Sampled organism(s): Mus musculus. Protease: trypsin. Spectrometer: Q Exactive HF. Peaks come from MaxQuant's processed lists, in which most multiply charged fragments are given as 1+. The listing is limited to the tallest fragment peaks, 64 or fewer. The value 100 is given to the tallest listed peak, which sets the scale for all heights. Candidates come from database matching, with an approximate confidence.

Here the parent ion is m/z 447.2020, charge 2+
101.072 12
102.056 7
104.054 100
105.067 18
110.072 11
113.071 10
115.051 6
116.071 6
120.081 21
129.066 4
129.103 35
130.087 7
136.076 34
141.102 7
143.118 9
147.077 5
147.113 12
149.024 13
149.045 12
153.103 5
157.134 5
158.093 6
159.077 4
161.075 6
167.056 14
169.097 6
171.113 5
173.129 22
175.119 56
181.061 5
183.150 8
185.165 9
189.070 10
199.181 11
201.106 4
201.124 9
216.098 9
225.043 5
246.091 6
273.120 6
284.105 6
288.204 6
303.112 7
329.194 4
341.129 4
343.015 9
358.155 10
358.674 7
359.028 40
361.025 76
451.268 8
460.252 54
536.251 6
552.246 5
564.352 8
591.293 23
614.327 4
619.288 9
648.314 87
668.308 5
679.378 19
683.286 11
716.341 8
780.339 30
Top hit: GGMGMGLDR [almost certain]
Molecular formula: C34H60N12O12S2 | Calculated mass: 892.3895 Da | Share of listed intensity explained: 35% | From protein: Myelin expression factor 2 (Myef2, Q8C854) | Taxon: Mus musculus | Observed mass: 892.389 Da | Order not shown by the fragments: G6-D8
Peak annotations:
  175.119 y_1
  460.252 y_4
  591.293 y_5
  648.314 y_6
  115.051 b_2
  246.091 b_3
  303.112 b_4
  158.093 y_1-17
  273.120 y_2-17
  104.054 immonium M